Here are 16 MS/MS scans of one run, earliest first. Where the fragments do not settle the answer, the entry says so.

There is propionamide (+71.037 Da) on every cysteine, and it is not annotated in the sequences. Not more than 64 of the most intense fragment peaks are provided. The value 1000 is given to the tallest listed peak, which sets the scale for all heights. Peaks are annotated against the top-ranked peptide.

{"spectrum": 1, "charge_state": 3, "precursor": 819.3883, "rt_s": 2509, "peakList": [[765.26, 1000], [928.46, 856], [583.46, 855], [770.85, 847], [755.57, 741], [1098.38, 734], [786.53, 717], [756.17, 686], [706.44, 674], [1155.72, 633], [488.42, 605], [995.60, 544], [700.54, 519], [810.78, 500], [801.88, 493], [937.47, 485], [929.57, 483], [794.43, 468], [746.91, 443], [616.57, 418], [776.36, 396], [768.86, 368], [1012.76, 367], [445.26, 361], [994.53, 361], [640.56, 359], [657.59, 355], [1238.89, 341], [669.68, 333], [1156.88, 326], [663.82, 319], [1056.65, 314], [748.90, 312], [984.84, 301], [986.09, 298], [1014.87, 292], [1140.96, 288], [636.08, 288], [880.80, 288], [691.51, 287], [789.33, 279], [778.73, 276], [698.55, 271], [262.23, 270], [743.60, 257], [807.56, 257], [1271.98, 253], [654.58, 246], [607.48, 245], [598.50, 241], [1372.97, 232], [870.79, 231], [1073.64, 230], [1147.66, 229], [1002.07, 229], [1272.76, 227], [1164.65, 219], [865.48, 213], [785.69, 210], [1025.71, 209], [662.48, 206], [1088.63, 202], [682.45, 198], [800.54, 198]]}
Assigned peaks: none made
Suggested sequence: not identified

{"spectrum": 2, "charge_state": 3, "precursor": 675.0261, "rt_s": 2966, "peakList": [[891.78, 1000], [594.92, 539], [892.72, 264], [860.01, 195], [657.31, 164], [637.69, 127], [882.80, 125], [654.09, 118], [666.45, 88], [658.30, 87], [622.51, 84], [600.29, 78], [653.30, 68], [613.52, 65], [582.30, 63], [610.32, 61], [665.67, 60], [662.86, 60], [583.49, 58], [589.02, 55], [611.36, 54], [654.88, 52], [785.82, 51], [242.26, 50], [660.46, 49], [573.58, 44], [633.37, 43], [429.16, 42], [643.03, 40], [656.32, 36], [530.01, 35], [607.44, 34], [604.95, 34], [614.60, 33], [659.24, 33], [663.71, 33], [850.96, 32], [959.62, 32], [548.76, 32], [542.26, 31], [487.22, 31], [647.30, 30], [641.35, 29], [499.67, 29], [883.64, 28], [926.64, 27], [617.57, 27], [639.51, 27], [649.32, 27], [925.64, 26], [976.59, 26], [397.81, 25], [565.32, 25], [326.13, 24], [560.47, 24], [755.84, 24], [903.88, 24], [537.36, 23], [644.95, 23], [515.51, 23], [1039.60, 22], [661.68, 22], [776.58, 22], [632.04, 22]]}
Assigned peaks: 242.26 b2, 582.30 b5, 594.92 y15+++, 600.29 y10++, 637.69 y16+++, 657.31 y11++, 882.80 y15-H2O++ or y15-NH3++, 891.78 y15++
Suggested sequence: LKPDKEIVQDGDHM[Oxidation]IIR
Match confidence: highly likely
Modified residues: oxidation on M14
Precursor mass error: -0.2 ppm
Protein match: Retinol-binding protein 1 (RBP1, P09455)
Order not shown by the fragments: P3-K5, V8-R17

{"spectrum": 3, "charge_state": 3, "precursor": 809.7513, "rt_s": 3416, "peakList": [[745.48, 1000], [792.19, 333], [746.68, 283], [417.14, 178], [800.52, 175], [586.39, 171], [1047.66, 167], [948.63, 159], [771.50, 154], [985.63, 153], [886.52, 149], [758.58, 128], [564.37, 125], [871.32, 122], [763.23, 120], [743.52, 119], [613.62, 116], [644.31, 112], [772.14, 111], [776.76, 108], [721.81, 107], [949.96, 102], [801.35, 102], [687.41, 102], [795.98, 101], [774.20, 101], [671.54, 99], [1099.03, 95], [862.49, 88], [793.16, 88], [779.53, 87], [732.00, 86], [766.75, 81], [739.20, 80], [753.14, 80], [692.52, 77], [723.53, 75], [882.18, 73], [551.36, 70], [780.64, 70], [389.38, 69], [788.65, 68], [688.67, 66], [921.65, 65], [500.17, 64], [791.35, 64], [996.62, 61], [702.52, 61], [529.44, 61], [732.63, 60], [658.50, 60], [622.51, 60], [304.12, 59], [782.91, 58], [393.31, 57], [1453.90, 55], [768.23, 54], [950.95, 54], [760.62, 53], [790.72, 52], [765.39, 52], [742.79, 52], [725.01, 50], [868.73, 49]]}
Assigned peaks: 529.44 y5, 586.39 y6, 613.62 b12-H2O++, 622.51 b12++, 687.41 y7, 692.52 y14++, 721.81 b14++, 745.48 b7-H2O, 753.14 y22+++, 758.58 y8, 771.50 b15++, 776.76 y16++, 871.32 b17++, 886.52 y9, 921.65 b18++, 949.96 b19++, 985.63 y10, 1099.03 b22++
Suggested sequence: LGHEQTPLPAAQAQVQATGPEAGR
Match confidence: highly likely
Modified residues: none
Precursor mass error: +0.8 ppm
Protein match: Microtubule-associated protein 6 (MAP6, Q96JE9)
Order not shown by the fragments: L1-G2, H3-L8, P9-A10, A11-Q12, A13-Q14, P20-A22, G23-R24

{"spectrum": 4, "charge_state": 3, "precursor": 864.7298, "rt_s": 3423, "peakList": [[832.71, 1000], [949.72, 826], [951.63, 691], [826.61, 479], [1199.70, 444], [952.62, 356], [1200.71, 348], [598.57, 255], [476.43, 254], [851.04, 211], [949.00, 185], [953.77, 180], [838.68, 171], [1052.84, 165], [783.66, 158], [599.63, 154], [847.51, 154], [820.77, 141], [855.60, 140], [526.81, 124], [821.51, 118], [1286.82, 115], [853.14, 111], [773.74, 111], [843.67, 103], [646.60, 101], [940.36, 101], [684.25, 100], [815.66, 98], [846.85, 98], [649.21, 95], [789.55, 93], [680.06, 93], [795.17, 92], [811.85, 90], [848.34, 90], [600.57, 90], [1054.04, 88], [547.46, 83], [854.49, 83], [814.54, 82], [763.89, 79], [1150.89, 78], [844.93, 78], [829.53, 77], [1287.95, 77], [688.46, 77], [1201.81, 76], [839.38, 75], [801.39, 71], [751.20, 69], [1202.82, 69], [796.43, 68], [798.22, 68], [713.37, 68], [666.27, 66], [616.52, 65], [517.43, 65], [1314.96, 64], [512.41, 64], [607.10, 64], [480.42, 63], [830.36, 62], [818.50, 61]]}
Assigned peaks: none made
Suggested sequence: unidentified

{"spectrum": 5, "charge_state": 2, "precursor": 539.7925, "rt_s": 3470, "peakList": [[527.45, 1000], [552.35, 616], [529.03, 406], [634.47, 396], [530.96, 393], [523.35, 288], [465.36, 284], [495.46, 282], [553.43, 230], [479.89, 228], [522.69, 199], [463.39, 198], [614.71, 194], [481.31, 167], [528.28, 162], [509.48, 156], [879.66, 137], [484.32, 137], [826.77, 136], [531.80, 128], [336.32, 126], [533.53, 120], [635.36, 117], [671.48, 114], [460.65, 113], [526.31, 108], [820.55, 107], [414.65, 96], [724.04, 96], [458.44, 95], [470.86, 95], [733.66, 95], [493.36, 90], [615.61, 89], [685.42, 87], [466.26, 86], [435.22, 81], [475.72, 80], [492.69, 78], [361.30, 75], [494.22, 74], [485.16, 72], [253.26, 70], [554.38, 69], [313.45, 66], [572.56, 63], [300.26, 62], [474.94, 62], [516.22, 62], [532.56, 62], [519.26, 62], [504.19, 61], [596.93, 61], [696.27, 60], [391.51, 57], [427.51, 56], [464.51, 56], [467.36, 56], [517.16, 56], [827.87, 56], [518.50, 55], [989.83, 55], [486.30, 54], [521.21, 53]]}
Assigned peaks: 253.26 y2, 313.45 b3, 465.36 y4, 466.26 y4 iso1, 495.46 b9++ or y9-H2O++, 509.48 b5-H2O, 527.45 b5, 528.28 b5 iso1, 530.96 precursor-H2O++, 552.35 y5, 553.43 y5 iso1, 614.71 b6, 615.61 b6 iso1, 826.77 b8, 827.87 b8 iso1, 879.66 y8
Suggested sequence: AKLTISPDYA
Match confidence: almost certain
Modified residues: none
Precursor mass error: -0.2 ppm
Order not shown by the fragments: A1-K2, T4-I5, P7-D8, Y9-A10

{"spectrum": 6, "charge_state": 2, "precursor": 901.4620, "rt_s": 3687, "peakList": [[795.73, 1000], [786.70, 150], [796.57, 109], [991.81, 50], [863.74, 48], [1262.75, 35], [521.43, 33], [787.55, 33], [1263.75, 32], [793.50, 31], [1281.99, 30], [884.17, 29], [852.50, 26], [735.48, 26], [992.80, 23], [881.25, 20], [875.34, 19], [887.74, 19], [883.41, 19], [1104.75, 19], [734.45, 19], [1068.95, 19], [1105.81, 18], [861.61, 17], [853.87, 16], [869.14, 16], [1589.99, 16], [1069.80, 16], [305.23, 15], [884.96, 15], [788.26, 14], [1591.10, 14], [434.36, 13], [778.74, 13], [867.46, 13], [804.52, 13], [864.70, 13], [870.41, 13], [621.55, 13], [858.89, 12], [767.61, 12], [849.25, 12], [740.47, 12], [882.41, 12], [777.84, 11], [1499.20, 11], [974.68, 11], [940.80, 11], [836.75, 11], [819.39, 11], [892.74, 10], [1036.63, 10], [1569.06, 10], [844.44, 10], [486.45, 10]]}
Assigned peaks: 521.43 y5, 786.70 y15-H2O++, 793.50 b8-H2O, 795.73 y15++, 863.74 y8, 864.70 y8 iso1, 991.81 y9, 992.80 y9 iso1, 1262.75 y12, 1281.99 b12
Suggested sequence: VLPTEGTLQENVSEASK
Match confidence: almost certain
Modified residues: none
Precursor mass error: -0.6 ppm
Protein match: Reticulon-4 (RTN4, Q9NQC3)
Order not shown by the fragments: V1-L2, P3-E5, G6-L8, E10-V12, S13-K17

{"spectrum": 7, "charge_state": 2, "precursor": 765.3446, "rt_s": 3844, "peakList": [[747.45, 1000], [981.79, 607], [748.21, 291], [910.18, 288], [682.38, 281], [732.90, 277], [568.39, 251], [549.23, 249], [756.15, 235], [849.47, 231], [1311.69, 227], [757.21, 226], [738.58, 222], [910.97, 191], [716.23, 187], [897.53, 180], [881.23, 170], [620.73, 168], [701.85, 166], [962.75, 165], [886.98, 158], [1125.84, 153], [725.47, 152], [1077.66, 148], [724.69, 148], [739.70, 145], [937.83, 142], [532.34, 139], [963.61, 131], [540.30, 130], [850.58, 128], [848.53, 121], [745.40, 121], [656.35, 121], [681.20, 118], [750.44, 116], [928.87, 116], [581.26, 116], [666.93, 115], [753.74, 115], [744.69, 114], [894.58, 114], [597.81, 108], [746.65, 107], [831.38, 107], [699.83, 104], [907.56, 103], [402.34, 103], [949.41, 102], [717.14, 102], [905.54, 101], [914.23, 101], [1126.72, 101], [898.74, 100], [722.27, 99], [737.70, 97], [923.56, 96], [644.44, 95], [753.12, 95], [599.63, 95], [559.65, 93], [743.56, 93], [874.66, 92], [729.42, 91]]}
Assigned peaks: 532.34 b5-NH3, 549.23 b5, 581.26 y5, 682.38 y6, 729.42 b7-H2O, 747.45 b7, 831.38 b8-NH3, 848.53 b8, 949.41 b9, 981.79 y9, 1077.66 b10 or y10-H2O, 1311.69 b12
Suggested sequence: STMDNPTTTQYASL
Match confidence: highly likely
Modified residues: none
Precursor mass error: +2.0 ppm
Protein match: Dynein light chain roadblock-type 1 (DYNLRB1, Q9NP97)
Order not shown by the fragments: S1-N5, P6-T7, Q10-A12, S13-L14

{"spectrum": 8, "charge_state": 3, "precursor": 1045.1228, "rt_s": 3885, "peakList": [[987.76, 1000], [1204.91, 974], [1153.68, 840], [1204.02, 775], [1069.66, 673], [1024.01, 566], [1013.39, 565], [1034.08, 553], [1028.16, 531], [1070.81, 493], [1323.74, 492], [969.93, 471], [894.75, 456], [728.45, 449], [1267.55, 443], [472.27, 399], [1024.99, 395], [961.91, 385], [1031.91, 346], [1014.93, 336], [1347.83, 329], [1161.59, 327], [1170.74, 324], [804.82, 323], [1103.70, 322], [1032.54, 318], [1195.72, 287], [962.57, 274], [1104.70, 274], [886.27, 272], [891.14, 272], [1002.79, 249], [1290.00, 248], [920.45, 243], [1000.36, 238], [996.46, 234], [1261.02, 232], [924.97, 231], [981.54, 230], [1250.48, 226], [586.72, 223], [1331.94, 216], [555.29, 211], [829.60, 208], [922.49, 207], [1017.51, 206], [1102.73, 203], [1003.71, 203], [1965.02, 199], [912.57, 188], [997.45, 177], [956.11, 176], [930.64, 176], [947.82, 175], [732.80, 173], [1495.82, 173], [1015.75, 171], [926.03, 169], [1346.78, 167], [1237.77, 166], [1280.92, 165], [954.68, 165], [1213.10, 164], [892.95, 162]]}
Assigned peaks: 472.27 y4, 728.45 b7, 829.60 b8, 894.75 y15++, 912.57 b9-H2O, 930.64 b9, 954.68 y8-H2O, 987.76 y17++, 1024.01 b19-H2O++, 1069.66 y9, 1070.81 y9 iso1, 1102.73 y19++, 1170.74 y10, 1204.02 y21++, 1331.94 b24++, 1346.78 b13
Suggested sequence: ESPDEGITTTEGEGECEQTPEELEPVEK
Match confidence: highly likely
Modified residues: only the fixed ones
Precursor mass error: +0.4 ppm
Protein match: Microtubule-associated protein 1B (MAP1B, P46821)
Order not shown by the fragments: E1-I7, T10-E11, G12-E13, G14-Q18, P20-E24, P25-K28

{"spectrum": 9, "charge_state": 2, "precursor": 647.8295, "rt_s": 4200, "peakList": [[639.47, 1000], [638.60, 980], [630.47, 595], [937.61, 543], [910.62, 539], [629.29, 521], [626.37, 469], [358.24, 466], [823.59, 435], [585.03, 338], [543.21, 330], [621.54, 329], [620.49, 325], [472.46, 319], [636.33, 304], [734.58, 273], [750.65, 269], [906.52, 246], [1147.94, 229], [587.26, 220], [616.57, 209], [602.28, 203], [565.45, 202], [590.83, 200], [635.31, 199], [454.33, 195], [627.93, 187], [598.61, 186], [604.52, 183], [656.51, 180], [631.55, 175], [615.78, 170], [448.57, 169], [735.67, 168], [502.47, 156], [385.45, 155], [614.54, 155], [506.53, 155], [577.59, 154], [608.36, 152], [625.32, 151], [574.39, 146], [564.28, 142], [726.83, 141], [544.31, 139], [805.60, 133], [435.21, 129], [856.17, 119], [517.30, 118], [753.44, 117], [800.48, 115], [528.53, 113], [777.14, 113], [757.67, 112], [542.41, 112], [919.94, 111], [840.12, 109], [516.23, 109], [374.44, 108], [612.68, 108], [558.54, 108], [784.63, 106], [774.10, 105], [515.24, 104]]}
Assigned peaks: 358.24 y3, 385.45 b4, 454.33 b5-H2O, 472.46 b5, 542.41 y5, 639.47 y6, 656.51 b7, 753.44 b8, 805.60 y8-H2O, 823.59 y8, 910.62 y9, 937.61 b10
Suggested sequence: SPSLSPSPPSPLE
Match confidence: almost certain
Modified residues: none
Precursor mass error: -0.6 ppm
Protein match: Microtubule-associated protein 1B (MAP1B, P46821)
Order not shown by the fragments: S1-L4, P6-S7, P9-S10, P11-E13

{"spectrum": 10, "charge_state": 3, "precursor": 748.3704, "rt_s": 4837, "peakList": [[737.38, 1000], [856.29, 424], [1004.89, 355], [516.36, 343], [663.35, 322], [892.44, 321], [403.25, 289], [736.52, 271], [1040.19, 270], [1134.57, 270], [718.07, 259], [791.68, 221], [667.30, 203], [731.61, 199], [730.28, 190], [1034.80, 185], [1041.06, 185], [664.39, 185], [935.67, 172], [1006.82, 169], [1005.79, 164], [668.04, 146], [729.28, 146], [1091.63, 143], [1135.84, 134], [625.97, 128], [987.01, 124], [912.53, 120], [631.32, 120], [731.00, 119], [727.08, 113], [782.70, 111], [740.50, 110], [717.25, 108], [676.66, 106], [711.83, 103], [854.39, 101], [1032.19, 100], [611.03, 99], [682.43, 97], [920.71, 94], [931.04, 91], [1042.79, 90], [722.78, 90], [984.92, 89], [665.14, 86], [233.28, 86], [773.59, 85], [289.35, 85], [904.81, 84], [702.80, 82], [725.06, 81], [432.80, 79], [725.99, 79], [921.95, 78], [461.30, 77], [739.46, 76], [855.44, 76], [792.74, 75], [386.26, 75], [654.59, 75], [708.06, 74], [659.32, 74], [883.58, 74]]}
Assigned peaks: none made
Suggested sequence: no peptide assigned

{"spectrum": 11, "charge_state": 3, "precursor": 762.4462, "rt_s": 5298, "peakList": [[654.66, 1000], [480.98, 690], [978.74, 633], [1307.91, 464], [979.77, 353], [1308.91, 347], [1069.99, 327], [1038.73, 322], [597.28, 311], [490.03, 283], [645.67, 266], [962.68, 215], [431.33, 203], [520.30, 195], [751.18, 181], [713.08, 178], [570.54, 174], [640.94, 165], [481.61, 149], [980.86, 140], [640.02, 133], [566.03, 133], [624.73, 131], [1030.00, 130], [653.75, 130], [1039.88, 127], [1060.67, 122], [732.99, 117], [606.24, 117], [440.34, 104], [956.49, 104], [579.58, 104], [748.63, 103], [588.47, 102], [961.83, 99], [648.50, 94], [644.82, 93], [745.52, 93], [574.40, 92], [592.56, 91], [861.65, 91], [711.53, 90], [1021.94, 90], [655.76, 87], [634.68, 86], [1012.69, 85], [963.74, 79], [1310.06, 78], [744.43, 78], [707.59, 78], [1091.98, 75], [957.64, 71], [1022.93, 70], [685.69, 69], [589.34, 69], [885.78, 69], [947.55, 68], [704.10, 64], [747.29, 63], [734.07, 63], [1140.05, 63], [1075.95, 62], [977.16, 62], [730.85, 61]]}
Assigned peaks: 440.34 b8++, 490.03 b9++, 570.54 y10++ or y5-NH3, 579.58 b5, 606.24 y11++, 624.73 b12++, 645.67 y12-H2O++, 654.66 y12++, 704.10 y13++, 707.59 b6, 861.65 b8-H2O, 956.49 b18++, 978.74 b9, 979.77 b9 iso1, 1038.73 y9, 1039.88 y9 iso1, 1069.99 b20++, 1075.95 b10, 1307.91 y12, 1308.91 y12 iso1
Suggested sequence: LRPLVQATVPATPEQPVLDLK
Match confidence: highly likely
Modified residues: none
Precursor mass error: +0.6 ppm
Order not shown by the fragments: L1-V5, A7-T8, A11-T12, P13-L18, D19-L20

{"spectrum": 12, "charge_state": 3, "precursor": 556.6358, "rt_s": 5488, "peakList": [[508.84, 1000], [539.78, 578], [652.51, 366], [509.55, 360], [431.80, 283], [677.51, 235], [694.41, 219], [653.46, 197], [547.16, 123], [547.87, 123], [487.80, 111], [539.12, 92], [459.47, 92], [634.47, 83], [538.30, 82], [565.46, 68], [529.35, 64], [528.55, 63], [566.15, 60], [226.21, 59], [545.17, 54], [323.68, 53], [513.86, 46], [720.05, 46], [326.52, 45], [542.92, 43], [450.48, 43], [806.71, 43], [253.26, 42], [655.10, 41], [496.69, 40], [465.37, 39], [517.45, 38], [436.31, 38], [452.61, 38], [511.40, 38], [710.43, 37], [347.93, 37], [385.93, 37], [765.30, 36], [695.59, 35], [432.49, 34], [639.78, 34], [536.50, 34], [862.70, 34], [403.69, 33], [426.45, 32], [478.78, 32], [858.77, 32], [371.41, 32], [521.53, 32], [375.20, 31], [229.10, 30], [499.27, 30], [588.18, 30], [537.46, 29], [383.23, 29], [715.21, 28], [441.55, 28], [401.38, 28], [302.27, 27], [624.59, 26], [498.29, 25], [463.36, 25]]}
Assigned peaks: 226.21 b2, 431.80 y7++, 487.80 b10++, 508.84 y9++, 565.46 y10++, 634.47 b6-H2O, 652.51 b6, 653.46 b6 iso1, 694.41 y5, 695.59 y5 iso1
Suggested sequence: PQTVILPGPAPW[Dioxidation]GFR
Match confidence: highly likely
Modified residues: dioxidation on W12
Precursor mass error: +1.5 ppm
Protein match: PDZ and LIM domain protein 3 (PDLIM3, Q53GG5)
Order not shown by the fragments: P1-Q2, T3-I5, P7-G8, P9-A10, P11-R15

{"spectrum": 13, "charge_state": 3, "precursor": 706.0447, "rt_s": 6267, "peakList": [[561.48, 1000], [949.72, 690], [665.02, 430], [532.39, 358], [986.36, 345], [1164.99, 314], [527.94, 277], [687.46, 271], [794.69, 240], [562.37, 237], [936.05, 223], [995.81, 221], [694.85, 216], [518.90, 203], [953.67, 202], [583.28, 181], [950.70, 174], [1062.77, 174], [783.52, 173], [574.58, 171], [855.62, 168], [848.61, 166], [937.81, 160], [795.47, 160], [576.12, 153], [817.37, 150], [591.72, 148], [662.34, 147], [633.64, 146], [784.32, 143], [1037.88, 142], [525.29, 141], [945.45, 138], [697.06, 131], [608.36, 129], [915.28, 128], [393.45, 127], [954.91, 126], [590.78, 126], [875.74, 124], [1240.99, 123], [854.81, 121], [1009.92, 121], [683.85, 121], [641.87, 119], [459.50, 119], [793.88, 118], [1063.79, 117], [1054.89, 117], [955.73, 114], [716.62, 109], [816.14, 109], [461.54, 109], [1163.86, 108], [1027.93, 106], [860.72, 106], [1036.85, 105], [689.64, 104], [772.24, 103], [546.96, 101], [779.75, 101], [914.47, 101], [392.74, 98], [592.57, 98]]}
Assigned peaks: 459.50 y5, 527.94 b10++, 574.58 y6, 687.46 y7, 772.24 b14++, 783.52 b7, 854.81 b8, 945.45 y18++, 949.72 y9, 950.70 y9 iso1, 953.67 b9, 1054.89 b10, 1062.77 y10, 1063.79 y10 iso1, 1163.86 y11
Suggested sequence: VQLLAEEAVTLDM[Oxidation]LDLGAAK
Match confidence: almost certain
Modified residues: oxidation on M13
Precursor mass error: -0.5 ppm
Protein match: ATP synthase F(1) complex subunit delta, mitochondrial (ATP5F1D, P30049)
Order not shown by the fragments: V1-Q2, L3-E7, D12-M13, L16-K20

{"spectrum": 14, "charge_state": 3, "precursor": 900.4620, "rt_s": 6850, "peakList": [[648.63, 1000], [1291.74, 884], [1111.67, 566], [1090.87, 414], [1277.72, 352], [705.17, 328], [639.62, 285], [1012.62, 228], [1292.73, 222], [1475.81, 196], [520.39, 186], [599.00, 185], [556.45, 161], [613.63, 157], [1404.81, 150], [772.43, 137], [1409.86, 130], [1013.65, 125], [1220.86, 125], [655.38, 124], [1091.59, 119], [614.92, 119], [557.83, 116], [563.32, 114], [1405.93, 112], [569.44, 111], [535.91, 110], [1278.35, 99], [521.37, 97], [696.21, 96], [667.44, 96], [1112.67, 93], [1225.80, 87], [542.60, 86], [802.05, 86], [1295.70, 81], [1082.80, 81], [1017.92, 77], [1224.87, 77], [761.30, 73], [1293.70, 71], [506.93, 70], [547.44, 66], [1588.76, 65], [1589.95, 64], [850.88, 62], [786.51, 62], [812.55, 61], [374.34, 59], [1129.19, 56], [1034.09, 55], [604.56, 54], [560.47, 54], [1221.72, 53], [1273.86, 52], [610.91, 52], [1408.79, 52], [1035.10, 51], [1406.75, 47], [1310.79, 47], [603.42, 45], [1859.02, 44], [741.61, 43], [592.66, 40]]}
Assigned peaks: 506.93 b9++, 520.39 y4, 556.45 b10++ or a5, 639.62 b12-H2O++, 648.63 b12++, 667.44 y5, 696.21 b13-H2O++, 705.17 b13++, 812.55 b7, 1012.62 b9, 1013.65 b9 iso1, 1090.87 b20++, 1111.67 b10, 1112.67 b10 iso1, 1220.86 b22++, 1224.87 b11, 1273.86 y11-H2O, 1291.74 y11, 1292.73 y11 iso1, 1295.70 b12, 1404.81 y12, 1405.93 y12 iso1, 1408.79 b13, 1475.81 y13
Suggested sequence: SVHPYEVAEVIALPVEQGNFPYLQ
Match confidence: highly likely
Modified residues: none
Precursor mass error: -0.0 ppm
Protein match: Protein CutA (CUTA, O60888)
Order not shown by the fragments: S1-V7, A8-E9, P14-N19, P21-Y22, L23-Q24

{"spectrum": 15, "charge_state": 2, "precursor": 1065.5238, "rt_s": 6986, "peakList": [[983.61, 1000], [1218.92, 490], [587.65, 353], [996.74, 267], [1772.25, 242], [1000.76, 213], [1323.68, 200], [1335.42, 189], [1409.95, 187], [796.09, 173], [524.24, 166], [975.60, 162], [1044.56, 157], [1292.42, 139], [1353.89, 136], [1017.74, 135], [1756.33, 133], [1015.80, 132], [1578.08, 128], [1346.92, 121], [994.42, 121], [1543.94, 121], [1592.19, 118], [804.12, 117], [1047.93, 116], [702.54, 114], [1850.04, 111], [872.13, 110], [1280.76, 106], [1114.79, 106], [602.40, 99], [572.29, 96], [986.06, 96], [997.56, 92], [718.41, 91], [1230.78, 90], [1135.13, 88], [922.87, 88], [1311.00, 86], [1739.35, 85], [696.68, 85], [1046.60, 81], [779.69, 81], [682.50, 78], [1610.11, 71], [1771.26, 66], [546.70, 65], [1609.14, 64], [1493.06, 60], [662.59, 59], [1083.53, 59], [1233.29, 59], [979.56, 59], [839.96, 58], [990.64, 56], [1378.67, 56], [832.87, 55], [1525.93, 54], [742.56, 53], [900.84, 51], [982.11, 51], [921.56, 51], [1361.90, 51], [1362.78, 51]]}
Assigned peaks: none made
Suggested sequence: unknown

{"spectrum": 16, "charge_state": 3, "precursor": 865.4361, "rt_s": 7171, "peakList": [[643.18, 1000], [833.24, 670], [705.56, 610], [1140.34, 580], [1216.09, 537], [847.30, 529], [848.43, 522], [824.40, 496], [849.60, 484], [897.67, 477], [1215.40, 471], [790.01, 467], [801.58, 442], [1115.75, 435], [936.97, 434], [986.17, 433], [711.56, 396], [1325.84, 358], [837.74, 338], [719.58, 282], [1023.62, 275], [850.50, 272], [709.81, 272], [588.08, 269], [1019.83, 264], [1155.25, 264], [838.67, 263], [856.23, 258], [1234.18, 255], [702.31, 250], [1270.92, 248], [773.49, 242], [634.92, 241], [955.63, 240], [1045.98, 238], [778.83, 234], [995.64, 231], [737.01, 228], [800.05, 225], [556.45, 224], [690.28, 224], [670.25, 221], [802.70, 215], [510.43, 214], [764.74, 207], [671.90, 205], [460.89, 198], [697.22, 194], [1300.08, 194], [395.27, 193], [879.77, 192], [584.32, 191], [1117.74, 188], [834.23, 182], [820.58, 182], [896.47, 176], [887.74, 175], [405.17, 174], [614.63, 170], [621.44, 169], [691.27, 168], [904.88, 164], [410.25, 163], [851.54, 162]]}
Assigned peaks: none made
Suggested sequence: no peptide assigned

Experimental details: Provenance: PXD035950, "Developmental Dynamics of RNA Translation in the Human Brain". The sample under study is from Homo sapiens. Experimental condition: material: neurons. Enzymatic digestion was performed using trypsin. Fragmentation by CID; spectra measured on LTQ Orbitrap Velos. Fragment tolerance: 0.5 m/z.